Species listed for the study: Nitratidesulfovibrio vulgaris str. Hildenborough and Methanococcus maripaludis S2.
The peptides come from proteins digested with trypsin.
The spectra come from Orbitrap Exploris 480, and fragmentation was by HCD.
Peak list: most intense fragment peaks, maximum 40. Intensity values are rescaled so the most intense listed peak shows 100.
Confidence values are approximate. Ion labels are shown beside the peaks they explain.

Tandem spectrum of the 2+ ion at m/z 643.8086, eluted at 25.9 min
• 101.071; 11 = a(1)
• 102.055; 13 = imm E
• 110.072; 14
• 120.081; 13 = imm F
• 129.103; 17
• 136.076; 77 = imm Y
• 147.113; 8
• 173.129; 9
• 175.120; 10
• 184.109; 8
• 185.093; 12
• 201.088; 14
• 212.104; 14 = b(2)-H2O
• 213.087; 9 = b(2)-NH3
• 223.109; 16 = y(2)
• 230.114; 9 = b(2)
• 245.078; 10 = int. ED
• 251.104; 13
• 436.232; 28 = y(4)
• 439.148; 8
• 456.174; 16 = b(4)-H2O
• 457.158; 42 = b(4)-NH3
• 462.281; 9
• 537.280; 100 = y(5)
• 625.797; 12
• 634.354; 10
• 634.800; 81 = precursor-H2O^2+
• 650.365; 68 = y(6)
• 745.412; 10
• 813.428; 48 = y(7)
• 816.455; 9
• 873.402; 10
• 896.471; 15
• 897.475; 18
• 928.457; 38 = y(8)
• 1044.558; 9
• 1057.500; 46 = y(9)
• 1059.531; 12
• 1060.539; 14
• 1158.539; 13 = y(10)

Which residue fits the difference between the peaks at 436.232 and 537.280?
Here the gap is 101.048, a match for threonine (T) with its residue mass of 101.048.

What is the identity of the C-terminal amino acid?
G, that is, glycine.

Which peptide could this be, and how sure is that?
QTEDYITGRFG, probability 0.99

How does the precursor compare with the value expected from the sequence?
Calc. m/z 643.8042, error +6.8 ppm.